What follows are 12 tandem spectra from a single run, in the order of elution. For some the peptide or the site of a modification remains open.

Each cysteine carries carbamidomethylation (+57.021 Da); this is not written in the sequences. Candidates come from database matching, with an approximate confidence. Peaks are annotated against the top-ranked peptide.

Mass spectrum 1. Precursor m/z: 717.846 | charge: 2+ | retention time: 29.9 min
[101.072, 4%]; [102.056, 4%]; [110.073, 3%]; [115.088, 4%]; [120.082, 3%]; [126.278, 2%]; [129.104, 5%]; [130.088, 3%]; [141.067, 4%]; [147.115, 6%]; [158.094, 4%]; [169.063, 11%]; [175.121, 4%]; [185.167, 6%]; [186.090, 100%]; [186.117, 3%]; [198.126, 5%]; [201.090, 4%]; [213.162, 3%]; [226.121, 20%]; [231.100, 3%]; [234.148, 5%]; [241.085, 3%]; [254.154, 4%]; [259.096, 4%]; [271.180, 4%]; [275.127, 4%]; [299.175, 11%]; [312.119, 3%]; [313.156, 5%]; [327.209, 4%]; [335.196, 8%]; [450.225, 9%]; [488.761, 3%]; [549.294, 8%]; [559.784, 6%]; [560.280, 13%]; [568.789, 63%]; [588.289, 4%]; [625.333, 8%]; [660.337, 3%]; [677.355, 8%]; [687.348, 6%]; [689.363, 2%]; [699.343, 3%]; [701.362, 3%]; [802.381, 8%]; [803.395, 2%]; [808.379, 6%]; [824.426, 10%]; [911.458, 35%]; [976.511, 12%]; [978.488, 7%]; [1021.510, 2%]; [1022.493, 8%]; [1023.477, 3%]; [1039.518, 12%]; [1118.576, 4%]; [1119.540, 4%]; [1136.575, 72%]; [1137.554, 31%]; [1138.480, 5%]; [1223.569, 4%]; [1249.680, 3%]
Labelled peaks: none made
Sequence: no confident match
Measured neutral mass: 1433.677 Da

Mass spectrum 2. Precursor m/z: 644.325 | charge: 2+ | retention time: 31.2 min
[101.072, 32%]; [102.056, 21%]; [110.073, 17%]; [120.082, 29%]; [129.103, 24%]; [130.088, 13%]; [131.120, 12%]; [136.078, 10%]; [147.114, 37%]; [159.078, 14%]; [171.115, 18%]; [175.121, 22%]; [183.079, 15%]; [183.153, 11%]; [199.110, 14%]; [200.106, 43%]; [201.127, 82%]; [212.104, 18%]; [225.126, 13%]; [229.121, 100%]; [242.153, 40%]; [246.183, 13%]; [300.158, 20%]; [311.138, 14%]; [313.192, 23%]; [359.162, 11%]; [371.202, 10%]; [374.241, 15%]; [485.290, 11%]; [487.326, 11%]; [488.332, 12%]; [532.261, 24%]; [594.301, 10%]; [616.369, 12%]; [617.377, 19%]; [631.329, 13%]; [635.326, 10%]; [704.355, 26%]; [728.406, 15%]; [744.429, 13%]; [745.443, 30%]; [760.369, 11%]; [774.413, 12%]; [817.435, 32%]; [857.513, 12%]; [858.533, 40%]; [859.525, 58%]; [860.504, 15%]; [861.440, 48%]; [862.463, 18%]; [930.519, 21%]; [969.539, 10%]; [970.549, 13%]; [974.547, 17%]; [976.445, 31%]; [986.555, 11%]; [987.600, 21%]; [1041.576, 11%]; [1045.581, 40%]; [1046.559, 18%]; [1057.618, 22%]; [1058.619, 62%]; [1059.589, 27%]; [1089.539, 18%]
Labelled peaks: {"175.121": "y1", "532.261": "y4", "631.329": "y5", "760.369": "y6", "976.445": "y8", "1089.539": "y9", "199.110": "b2", "171.115": "a2", "635.326": "parent-18(2+)", "102.056": "imm(E)"}
Sequence: TPLDTEVPMER, 0.90
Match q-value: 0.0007
Source protein: Pyruvate carboxylase, mitochondrial (PC, P11498)
Location: 820-830
Species: Homo sapiens
Measured neutral mass: 1286.635 Da
Cleavage: one end was not made by the enzyme

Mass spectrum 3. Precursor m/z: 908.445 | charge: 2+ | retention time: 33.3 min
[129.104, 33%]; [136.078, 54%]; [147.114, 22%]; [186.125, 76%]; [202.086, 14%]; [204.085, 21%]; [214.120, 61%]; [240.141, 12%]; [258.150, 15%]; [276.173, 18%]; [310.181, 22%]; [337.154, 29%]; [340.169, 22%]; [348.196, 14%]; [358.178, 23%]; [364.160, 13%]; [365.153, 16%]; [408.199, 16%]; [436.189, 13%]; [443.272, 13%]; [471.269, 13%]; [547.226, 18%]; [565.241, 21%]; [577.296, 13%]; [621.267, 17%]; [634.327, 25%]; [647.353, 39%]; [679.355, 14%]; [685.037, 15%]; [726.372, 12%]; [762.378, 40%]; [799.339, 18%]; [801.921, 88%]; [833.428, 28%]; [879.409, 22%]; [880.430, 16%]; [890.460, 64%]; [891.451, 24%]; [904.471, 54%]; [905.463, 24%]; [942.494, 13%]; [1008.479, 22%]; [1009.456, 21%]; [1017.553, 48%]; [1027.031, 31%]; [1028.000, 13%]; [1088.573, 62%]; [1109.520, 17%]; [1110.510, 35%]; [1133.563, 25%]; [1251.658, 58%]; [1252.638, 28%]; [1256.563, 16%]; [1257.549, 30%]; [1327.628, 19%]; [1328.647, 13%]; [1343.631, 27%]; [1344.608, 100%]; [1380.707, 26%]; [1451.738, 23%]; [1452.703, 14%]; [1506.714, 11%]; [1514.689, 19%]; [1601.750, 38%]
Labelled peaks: {"147.114": "y1", "310.181": "y2", "647.353": "y5", "833.428": "y7", "904.471": "y8", "1017.553": "y9", "1251.658": "y11", "1380.707": "y12", "1451.738": "y13", "726.372": "y13(2+)", "202.086": "b3", "365.153": "b4", "436.189": "b5", "565.241": "b6", "799.339": "b8", "1506.714": "b15", "129.104": "y1-18", "547.226": "b6-18", "337.154": "a4", "348.196": "YAL internal", "136.078": "imm(Y)"}
Sequence: SGGYAEYALAADHTVYK, 0.99
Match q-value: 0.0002
Source protein: Quinone oxidoreductase (CRYZ, Q08257)
Location: 100-116
Species: Homo sapiens
Measured neutral mass: 1814.875 Da
Cleavage: one end was not made by the enzyme

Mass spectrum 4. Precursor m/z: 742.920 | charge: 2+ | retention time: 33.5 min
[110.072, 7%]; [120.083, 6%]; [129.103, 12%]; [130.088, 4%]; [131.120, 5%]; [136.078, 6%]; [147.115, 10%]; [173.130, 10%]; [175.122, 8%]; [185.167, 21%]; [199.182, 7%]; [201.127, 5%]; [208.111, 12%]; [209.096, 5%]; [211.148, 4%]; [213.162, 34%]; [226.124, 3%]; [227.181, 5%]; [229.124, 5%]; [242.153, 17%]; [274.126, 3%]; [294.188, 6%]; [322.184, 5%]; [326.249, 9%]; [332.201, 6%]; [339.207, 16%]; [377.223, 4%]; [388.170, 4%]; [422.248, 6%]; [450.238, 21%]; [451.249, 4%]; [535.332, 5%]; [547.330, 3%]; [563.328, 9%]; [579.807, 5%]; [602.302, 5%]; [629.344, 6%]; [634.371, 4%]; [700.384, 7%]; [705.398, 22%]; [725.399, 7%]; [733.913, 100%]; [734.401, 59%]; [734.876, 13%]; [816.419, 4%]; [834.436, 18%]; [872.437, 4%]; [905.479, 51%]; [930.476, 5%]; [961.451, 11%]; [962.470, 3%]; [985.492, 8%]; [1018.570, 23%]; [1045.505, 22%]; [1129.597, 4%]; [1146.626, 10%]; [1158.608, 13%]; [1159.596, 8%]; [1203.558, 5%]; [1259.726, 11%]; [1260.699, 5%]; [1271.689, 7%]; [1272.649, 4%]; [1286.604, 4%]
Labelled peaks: {"175.122": "y1", "377.223": "y3", "547.330": "y5", "705.398": "y7", "834.436": "y8", "905.479": "y9", "1018.570": "y10", "1146.626": "y11", "1259.726": "y12", "226.124": "b2", "339.207": "b3", "1129.597": "y11-17", "208.111": "b2-18", "209.096": "b2-17", "322.184": "b3-17", "450.238": "b4-17", "563.328": "b5-17", "634.371": "b6-17", "733.913": "parent-18(2+)", "734.401": "parent-17(2+)", "211.148": "PI internal", "242.153": "IQ internal"}
Sequence: QPIQIAEGTGITTR, 0.99
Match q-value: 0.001
Source protein: Nuclear mitotic apparatus protein 1 (NUMA1, Q14980)
Location: 1971-1984
Species: Homo sapiens
Measured neutral mass: 1483.825 Da
Cleavage: one end was not made by the enzyme

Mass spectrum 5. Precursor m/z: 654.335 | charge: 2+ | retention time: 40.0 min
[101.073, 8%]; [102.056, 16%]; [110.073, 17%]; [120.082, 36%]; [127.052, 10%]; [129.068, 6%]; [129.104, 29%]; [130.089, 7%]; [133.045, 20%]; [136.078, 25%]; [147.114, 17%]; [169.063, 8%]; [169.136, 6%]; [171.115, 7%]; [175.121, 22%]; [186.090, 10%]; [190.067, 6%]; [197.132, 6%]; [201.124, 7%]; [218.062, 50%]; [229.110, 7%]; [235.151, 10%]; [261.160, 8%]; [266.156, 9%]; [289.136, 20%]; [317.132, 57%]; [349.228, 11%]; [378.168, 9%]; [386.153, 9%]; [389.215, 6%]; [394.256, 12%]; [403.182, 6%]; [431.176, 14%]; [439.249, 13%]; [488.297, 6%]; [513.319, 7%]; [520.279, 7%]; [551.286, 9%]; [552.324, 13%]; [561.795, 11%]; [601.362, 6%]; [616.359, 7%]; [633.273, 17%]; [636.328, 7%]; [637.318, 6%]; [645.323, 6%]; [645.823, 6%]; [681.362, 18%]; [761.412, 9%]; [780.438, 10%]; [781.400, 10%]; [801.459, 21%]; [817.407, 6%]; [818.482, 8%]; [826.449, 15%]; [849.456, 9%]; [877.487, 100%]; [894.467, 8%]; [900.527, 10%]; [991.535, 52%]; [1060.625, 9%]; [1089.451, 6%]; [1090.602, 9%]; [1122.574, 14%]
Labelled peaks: {"175.121": "y1", "552.324": "y4", "681.362": "y5", "780.438": "y6", "877.487": "y7", "439.249": "y7(2+)", "991.535": "y8", "1090.602": "y9", "218.062": "b2", "317.132": "b3", "431.176": "b4", "133.045": "a1", "190.067": "a2", "289.136": "a3", "403.182": "a4", "645.323": "parent-18(2+)", "645.823": "parent-17(2+)", "169.136": "PV-28 internal", "197.132": "PV internal", "102.056": "imm(E)", "136.078": "imm(Y)"}
Sequence: CGVNPVETYIR, 0.99
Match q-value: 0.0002
Source protein: Quinone oxidoreductase (CRYZ, Q08257)
Location: 45-55
Species: Homo sapiens
Measured neutral mass: 1306.655 Da
Cleavage: one end was not made by the enzyme

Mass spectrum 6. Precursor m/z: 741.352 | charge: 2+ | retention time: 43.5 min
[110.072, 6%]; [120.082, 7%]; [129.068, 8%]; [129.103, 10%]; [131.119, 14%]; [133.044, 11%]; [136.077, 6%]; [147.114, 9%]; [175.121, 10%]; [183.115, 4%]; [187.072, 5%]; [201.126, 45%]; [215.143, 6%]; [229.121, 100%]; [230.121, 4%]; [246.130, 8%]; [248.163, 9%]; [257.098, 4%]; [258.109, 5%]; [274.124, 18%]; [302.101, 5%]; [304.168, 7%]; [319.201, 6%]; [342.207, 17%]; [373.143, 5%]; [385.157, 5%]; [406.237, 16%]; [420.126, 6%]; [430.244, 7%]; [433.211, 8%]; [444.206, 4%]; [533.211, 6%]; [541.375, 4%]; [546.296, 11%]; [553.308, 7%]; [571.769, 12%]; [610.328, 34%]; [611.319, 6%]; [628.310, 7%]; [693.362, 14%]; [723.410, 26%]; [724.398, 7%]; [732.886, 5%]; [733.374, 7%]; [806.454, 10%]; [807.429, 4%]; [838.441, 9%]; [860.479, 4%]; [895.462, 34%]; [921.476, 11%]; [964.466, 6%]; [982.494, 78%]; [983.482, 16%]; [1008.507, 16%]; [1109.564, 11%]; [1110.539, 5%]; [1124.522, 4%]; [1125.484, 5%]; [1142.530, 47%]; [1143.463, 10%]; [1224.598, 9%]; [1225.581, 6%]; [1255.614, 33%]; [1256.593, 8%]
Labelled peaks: {"175.121": "y1", "304.168": "y2", "433.211": "y3", "546.296": "y4", "693.362": "y5", "806.454": "y6", "921.476": "y7", "1008.507": "y8", "1109.564": "y9", "1224.598": "y10", "129.068": "b2", "258.109": "b3", "373.143": "b4", "230.121": "a3", "120.082": "imm(F)"}
Sequence: AGEDTSDLFLEER, 0.90
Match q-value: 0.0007
Source protein: Exportin-1 (XPO1, O14980)
Location: 1026-1038
Species: Homo sapiens
Measured neutral mass: 1480.689 Da
Cleavage: one end was not made by the enzyme

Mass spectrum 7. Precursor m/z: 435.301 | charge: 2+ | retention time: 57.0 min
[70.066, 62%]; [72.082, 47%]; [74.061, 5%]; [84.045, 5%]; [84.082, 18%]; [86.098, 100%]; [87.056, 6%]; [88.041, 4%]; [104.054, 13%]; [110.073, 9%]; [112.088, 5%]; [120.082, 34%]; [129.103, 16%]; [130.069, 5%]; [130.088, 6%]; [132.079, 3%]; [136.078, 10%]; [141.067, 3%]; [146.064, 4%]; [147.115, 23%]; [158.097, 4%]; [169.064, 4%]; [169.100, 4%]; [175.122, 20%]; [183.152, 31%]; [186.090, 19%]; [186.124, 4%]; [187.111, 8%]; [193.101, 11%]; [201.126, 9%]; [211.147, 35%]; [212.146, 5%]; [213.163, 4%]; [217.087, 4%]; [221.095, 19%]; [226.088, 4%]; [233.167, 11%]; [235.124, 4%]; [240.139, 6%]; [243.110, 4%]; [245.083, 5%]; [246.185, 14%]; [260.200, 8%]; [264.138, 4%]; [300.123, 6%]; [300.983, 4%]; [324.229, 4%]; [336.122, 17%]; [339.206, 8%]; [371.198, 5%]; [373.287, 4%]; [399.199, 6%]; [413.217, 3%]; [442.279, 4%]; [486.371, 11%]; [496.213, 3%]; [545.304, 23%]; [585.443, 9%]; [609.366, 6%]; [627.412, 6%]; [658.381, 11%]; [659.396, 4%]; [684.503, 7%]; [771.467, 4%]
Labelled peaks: {"147.115": "y1", "260.200": "y2", "373.287": "y3", "486.371": "y4", "585.443": "y5", "186.090": "b2", "129.103": "y1-18", "130.088": "y1-17", "169.064": "b2-17", "158.097": "a2", "72.082": "imm(V)", "84.082": "imm(K-17)", "86.098": "imm(L/I)", "87.056": "imm(N)"}
Sequence: ANVVLLLK, 0.95
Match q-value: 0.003
Source protein: Pre-mRNA-splicing factor ATP-dependent RNA helicase PRP16 (DHX38, Q92620)
Location: 892-899
Species: Homo sapiens
Measured neutral mass: 868.587 Da
Cleavage: one end was not made by the enzyme

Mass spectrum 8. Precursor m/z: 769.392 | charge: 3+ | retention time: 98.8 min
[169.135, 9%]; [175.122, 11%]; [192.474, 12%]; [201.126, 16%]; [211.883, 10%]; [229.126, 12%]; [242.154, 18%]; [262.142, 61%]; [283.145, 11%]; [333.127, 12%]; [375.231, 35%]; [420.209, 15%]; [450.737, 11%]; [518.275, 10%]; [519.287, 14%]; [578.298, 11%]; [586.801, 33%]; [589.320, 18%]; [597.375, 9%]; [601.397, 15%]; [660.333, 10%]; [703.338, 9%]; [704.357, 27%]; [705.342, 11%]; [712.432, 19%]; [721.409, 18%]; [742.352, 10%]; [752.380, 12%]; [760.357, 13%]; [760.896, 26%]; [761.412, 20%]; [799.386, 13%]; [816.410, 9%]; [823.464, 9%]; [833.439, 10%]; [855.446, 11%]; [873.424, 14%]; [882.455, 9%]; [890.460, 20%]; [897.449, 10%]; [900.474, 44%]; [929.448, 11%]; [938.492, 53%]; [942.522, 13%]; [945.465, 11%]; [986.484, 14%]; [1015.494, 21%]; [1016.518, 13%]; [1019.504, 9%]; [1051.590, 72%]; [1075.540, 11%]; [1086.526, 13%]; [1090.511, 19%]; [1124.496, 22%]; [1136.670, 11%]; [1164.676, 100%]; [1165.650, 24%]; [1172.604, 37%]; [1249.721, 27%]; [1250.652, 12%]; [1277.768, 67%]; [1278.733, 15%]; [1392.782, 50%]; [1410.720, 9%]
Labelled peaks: {"175.122": "y1", "420.209": "y4", "833.439": "y8", "890.460": "y9", "1075.540": "y11", "1172.604": "y12", "586.801": "y12(2+)", "660.333": "y13(2+)", "986.484": "b9", "816.410": "y8-17", "873.424": "y9-17", "578.298": "y12-17(2+)"}
Sequence: MPGQCSVLLFPGQGSQVVGMGR as its M+1 isotope, 0.90
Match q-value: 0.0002
Source protein: Malonyl-CoA-acyl carrier protein transacylase, mitochondrial (MCAT, Q8IVS2)
Location: 58-79
Species: Homo sapiens
Measured neutral mass: 2305.154 Da (M+1 peak)

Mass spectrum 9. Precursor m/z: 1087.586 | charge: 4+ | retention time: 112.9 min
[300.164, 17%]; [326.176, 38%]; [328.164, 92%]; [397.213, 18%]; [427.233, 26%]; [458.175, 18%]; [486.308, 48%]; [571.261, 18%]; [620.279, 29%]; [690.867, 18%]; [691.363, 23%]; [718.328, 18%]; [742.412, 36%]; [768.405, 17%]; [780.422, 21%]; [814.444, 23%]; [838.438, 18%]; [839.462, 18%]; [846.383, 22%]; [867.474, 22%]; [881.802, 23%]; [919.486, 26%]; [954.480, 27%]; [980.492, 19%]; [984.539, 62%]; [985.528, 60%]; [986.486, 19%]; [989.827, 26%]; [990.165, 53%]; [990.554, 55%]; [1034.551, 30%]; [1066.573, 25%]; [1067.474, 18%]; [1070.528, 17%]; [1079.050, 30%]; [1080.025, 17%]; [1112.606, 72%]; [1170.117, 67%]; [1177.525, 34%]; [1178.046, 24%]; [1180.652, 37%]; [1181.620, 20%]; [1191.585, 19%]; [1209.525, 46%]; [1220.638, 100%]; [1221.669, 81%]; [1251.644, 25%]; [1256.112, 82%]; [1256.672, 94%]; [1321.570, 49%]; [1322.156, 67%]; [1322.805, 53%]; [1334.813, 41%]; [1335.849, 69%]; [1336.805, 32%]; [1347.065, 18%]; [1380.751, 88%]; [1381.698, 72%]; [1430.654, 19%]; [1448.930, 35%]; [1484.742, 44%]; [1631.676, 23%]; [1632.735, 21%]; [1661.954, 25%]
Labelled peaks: {"867.474": "y15(2+)", "985.528": "y17(2+)", "742.412": "y20(3+)", "1170.117": "y21(2+)", "780.422": "y21(3+)", "1220.638": "y22(2+)", "328.164": "b3", "427.233": "b4", "1180.652": "b11", "1251.644": "b12", "690.867": "b13(2+)", "954.480": "b18(2+)", "838.438": "b8-17", "300.164": "a3", "691.363": "b13(2+) iso1"}
Sequence: NNVVSVNKEPVAEPDIMATNGVVHVITNVLQPPAN[Deamidated]RPQER, 0.20 / NNVVSVNKEPVAEPDIMATNGVVHVITN[Deamidated]VLQPPANRPQER, 0.20 / NNVVSVNKEPVAEPDIMATN[Deamidated]GVVHVITNVLQPPANRPQER, 0.15 / NNVVSVN[Deamidated]KEPVAEPDIMATNGVVHVITNVLQPPANRPQER, 0.05
Localization is not certain.
Measured neutral mass: 4346.315 Da

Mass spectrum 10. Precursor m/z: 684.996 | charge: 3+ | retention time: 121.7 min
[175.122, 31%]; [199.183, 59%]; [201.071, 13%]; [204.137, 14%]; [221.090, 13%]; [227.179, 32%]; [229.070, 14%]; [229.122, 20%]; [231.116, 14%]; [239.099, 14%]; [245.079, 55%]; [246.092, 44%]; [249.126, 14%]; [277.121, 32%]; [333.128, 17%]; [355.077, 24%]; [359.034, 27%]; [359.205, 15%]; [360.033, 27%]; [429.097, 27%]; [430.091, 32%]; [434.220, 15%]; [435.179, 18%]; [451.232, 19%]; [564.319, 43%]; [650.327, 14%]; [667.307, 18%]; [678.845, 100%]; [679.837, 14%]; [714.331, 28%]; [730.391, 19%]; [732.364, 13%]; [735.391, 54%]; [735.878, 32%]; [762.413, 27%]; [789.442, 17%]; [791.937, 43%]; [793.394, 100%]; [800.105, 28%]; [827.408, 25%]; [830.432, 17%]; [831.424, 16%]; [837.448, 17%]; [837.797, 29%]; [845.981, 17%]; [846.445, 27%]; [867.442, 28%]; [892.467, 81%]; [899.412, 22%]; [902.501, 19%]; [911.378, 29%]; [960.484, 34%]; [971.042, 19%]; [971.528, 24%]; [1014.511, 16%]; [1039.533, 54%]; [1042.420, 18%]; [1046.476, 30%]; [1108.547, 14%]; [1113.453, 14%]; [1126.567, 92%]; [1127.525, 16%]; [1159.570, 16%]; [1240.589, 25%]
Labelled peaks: {"204.137": "y2", "667.307": "y6", "911.378": "y8", "1042.420": "y9", "1113.453": "y10", "714.331": "b6", "827.408": "b7"}
Sequence: WMAPEVILAMDEGQYDGK, 0.80
Measured neutral mass: 2051.966 Da

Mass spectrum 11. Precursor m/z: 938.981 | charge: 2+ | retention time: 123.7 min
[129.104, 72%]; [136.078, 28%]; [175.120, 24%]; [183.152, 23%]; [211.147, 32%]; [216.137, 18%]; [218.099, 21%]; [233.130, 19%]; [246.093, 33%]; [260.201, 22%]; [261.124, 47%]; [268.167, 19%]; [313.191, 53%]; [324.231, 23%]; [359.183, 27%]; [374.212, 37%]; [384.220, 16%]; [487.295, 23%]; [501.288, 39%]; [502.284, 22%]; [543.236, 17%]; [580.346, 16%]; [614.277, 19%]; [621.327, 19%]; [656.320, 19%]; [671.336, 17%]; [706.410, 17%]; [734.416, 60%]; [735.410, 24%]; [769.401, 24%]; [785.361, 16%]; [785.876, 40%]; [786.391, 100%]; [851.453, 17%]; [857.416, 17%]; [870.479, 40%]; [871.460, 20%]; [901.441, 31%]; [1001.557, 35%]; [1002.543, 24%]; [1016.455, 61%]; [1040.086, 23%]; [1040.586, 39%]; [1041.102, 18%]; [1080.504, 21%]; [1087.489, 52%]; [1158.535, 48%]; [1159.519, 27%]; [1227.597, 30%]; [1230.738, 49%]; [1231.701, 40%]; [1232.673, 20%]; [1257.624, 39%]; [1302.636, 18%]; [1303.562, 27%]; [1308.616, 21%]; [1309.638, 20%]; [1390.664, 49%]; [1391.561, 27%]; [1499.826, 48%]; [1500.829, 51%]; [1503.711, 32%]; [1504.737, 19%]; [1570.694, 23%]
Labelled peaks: {"851.453": "y6", "1080.504": "y8", "1227.597": "y9", "1390.664": "y10", "1503.711": "y11", "261.124": "b2", "374.212": "b3", "487.295": "b4", "129.104": "y1-18", "233.130": "a2", "136.078": "imm(Y)"}
Sequence: YPIIYFNDYWNLQK, 0.85
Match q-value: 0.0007
Source protein: Putative lipid scramblase CLPTM1 (CLPTM1, O96005)
Location: 276-289
Species: Homo sapiens
Measured neutral mass: 1875.947 Da
Cleavage: one end was not made by the enzyme

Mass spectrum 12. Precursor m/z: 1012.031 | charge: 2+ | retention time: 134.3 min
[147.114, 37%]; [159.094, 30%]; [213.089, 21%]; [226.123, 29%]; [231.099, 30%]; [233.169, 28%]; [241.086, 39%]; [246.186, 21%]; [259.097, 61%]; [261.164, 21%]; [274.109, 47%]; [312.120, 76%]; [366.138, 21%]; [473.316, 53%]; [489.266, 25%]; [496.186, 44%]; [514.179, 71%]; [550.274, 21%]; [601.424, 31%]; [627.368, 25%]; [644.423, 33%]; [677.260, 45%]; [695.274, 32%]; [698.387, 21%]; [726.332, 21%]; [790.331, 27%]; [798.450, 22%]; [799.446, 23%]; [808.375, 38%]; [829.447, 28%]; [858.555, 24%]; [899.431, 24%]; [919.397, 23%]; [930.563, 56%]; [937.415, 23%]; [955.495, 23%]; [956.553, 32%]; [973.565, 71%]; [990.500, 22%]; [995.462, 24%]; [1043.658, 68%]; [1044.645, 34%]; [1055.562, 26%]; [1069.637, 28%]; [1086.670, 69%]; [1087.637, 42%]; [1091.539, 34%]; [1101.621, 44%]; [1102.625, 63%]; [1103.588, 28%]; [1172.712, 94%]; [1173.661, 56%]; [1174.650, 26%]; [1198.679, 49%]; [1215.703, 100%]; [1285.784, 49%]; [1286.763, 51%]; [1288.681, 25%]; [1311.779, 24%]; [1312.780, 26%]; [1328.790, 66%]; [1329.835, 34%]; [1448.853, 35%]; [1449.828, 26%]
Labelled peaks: {"147.114": "y1", "246.186": "y2", "473.316": "y4", "644.423": "y5", "858.555": "y7", "973.565": "y8", "1086.670": "y9", "1215.703": "y10", "1328.790": "y11", "259.097": "b2", "695.274": "b6", "956.553": "y8-17", "1069.637": "y9-17", "1198.679": "y10-17", "1311.779": "y11-17", "241.086": "b2-18", "312.120": "b3-18", "514.179": "b5-18", "677.260": "b6-18", "790.331": "b7-18", "919.397": "b8-18", "231.099": "a2", "274.109": "ASD internal", "1312.780": "y11-17 iso1"}
Sequence: EEASDYLELDTIK[Carbamyl]NLVK, 0.90
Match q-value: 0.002
Source protein: Endoplasmin (HSP90B1, P14625)
Location: 253-269
Species: Homo sapiens
Measured neutral mass: 2022.047 Da

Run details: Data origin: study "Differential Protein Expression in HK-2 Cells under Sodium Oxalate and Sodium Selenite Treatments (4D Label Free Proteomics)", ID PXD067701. Sample: Homo sapiens. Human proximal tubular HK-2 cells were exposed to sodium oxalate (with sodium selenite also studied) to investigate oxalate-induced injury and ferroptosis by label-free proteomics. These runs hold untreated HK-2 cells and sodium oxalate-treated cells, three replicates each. Protease used: trypsin. For these measurements the instrument was Q Exactive and fragmentation was done by HCD.